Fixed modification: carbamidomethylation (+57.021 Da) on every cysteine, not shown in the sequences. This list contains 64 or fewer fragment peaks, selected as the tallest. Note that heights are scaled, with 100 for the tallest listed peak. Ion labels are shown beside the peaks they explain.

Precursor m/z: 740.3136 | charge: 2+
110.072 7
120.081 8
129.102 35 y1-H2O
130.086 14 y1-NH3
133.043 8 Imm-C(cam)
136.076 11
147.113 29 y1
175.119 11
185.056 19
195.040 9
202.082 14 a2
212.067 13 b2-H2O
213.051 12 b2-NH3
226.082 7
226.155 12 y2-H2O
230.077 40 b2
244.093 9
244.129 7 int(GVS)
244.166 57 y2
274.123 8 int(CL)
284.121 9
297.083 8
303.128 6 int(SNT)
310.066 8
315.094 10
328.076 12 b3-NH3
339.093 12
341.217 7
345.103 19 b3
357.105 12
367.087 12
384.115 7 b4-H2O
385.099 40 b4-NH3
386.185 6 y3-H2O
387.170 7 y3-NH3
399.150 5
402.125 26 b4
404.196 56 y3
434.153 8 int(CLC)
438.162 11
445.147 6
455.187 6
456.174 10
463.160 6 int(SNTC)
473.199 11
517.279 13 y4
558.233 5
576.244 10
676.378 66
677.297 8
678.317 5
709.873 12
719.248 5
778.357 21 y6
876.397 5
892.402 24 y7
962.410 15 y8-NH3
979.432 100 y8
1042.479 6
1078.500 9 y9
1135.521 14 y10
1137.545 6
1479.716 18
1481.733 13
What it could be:
1) DNDGVSNTCLCPK, probability 99%
PTMs: only the fixed ones | Theoretical neutral mass: 1478.6130 Da | Cleavages seen: 10 of 12 | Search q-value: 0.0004 | From protein: tRNA (guanine(10)-N(2))-methyltransferase TRMT11 (LOC118270009, A0A9R0D5Z8) | Location: 108-120 | Species: Spodoptera frugiperda | Neutral mass: 1478.613 Da | Residues the ladder does not order: D1-N2, T8-C9

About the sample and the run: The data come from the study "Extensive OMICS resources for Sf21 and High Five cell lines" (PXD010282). Organisms in this study: Spodoptera frugiperda and Trichoplusia ni. The sample: strain: Sf21; material: cells; extract: tryptic peptides, high pH reversed-phase prefractionated; method: MaxQuant Andromeda peak list, HCD FTMS. Proteins were cut into peptides with trypsin. Fragments with a clear isotope pattern were recalculated as singly charged ions.